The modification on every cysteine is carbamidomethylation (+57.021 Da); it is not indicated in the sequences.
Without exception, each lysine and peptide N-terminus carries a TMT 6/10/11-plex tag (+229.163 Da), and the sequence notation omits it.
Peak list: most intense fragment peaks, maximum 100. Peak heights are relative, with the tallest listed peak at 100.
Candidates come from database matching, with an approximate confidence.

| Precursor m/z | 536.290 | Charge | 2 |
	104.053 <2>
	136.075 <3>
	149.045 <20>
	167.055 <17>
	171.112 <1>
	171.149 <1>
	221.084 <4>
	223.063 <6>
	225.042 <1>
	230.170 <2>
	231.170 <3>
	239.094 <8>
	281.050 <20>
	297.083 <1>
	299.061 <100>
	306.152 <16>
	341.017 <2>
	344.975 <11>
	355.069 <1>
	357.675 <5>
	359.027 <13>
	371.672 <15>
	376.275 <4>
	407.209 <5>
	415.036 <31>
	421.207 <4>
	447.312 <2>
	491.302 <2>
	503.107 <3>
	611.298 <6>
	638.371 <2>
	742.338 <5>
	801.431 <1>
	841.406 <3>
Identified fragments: no ion series assigned
Shortlist: no peptide assigned

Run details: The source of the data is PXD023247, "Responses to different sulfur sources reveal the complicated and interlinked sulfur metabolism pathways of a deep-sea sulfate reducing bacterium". The sample originates from Oceanidesulfovibrio marinus. Conditions of this sample: run type: fraction series; strain: CS1; material: cells. Cleavage enzyme: trypsin. MS instrument: Q Exactive Plus | fragmentation: HCD.